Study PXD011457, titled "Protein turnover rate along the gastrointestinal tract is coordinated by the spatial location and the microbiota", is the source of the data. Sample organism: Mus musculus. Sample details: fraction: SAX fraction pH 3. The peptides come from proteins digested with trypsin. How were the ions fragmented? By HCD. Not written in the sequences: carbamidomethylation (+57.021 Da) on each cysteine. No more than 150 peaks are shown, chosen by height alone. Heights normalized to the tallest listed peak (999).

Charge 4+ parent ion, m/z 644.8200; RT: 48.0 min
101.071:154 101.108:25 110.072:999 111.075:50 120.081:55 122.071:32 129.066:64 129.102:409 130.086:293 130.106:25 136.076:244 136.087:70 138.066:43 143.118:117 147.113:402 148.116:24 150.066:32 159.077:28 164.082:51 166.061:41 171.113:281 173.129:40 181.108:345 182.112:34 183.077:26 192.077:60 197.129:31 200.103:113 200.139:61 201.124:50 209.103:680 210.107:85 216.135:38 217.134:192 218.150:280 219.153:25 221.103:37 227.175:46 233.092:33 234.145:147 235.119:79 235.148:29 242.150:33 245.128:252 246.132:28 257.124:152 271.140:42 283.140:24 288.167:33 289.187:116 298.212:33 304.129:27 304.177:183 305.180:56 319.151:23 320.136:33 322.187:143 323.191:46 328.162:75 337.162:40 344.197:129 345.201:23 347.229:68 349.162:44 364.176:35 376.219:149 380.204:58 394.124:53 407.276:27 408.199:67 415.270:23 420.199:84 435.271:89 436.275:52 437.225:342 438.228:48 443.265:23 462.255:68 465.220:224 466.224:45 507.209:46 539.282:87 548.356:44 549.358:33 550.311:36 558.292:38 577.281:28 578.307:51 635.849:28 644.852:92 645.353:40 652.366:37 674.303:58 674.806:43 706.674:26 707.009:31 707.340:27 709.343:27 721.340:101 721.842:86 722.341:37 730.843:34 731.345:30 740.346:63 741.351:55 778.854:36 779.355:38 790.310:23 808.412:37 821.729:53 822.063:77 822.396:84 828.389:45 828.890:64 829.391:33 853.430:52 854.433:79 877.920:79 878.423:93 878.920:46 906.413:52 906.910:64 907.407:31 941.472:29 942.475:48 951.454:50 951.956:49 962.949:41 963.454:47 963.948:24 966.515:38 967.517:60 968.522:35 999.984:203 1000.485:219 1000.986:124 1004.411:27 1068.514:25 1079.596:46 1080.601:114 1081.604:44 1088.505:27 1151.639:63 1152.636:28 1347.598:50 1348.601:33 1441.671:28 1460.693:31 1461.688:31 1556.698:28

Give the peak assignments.
y1+ +K (147.113), y2+ +A (218.150), y3+ +A (289.187), y4+ +S (376.219), y5+ +Y (539.282), y6+ +I (652.366), y12+ (1441.671), y12++ (721.340), y13+ +D (1556.698), y13++ (778.854), y14++ +V (828.389), y15++ +V (877.920), y16++ +F (951.454), y17++ +P (999.984), y18++ +H (1068.514), y22+++ (821.729), b2+ +LG (171.113), b3+ +A (242.150), b6+ +QAH (578.307), b17++ (962.949), y1-H2O+ (129.102), y1-NH3+ (130.086), y2-H2O+ (200.139), y2-NH3+ (201.124), a2+ (143.118), a6+ (550.311), internal-GAQ (257.124), internal-AQA (271.140), internal-GAQA (328.162), internal-QAH (337.162), internal-PFV (344.197), internal-AQAH (408.199), internal-PFVV (443.265), internal-PFVVD (558.292), Q immonium (101.071), K immonium (101.108), H immonium (110.072), F immonium (120.081), Y immonium (136.076), H immonium iso1 (111.075), y1-H2O+ iso1 (130.106), y1+ iso1 (148.116), y2+ iso1 (219.153), internal-PFV iso1 (345.201), y12++ iso1 (721.842), y12++ iso2 (722.341), y13++ iso1 (779.355), y22+++ iso1 (822.063), y22+++ iso2 (822.396), y14++ iso1 (828.890), y14++ iso2 (829.391), y15++ iso1 (878.423), y15++ iso2 (878.920), y16++ iso1 (951.956), b17++ iso1 (963.454), b17++ iso2 (963.948), y17++ iso1 (1000.485), y17++ iso2 (1000.986)

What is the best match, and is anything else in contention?
LGAQAHPFVVDCSQREEIYSAAK
Confidence in the match: confident, 99%
Apparently also in the isolation window: HALIIYDDLSK, 2+, precursor 644.35. Ions: b2+ (209.103), y2+ (234.145), b3+ (322.187), y3+ (347.229), b4+ (435.271), y4+ (462.255), b5+ (548.356), y5+ (577.281), y6+ (740.346), y7+ (853.430), b8+ (941.472), y8+ (966.515), y9+ (1079.596)